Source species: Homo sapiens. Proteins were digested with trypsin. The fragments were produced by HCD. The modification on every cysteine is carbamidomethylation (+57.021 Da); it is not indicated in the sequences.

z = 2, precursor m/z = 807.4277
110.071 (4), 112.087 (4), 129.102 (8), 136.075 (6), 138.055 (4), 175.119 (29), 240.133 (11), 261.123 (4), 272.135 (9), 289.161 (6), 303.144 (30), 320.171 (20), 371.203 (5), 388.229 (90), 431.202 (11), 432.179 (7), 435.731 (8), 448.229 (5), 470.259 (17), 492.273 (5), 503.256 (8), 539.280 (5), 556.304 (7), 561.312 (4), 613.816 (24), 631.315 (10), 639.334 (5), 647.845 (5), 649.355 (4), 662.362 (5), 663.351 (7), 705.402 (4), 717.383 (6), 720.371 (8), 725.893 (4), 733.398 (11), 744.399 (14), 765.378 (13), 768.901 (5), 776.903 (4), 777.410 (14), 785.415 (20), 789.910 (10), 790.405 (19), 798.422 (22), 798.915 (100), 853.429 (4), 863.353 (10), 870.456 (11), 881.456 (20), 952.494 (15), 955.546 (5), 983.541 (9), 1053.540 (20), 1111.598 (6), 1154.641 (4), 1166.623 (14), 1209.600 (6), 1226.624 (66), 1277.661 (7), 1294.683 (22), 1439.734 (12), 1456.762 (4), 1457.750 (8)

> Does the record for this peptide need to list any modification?
Nope.

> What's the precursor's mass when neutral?
With 1.00728 as the proton mass, (m/z − 1.00728) × 2 = 1612.841 Da.

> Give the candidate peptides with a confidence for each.
YRQLTAHLQDVNR
Estimated confidence: confident, 99%

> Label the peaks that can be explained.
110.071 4 immonium H
112.087 4 immonium R-NH3
129.102 8 ?
136.075 6 immonium Y
138.055 4 ?
175.119 29 y1
240.133 11 ?
261.123 4 ?
272.135 9 y2-NH3
289.161 6 y2
303.144 30 b2-NH3
320.171 20 b2
371.203 5 y3-NH3
388.229 90 y3
431.202 11 b3-NH3
432.179 7 ?
435.731 8 b7^2
448.229 5 b3
470.259 17 ?
492.273 5 b8^2
503.256 8 y4
539.280 5 ?
556.304 7 b9^2
561.312 4 b4
613.816 24 b10^2
631.315 10 y5
639.334 5 y11-NH3^2
647.845 5 y11^2
649.355 4 ?
662.362 5 b5
663.351 7 b11^2
705.402 4 a6
717.383 6 y12-NH3^2
720.371 8 b12^2
725.893 4 y12^2
733.398 11 b6
744.399 14 y6
765.378 13 ?
768.901 5 ?
776.903 4 ?
777.410 14 ?
785.415 20 ?
789.910 10 ?
790.405 19 ?
798.422 22 precursor-H2O^2
798.915 100 precursor-NH3^2
853.429 4 b7-NH3
863.353 10 ?
870.456 11 b7
881.456 20 y7
952.494 15 y8
955.546 5 a8
983.541 9 b8
1053.540 20 y9
1111.598 6 b9
1154.641 4 ?
1166.623 14 y10
1209.600 6 b10-NH3
1226.624 66 b10
1277.661 7 y11-NH3
1294.683 22 y11
1439.734 12 b12
1456.762 4 ?
1457.750 8 ?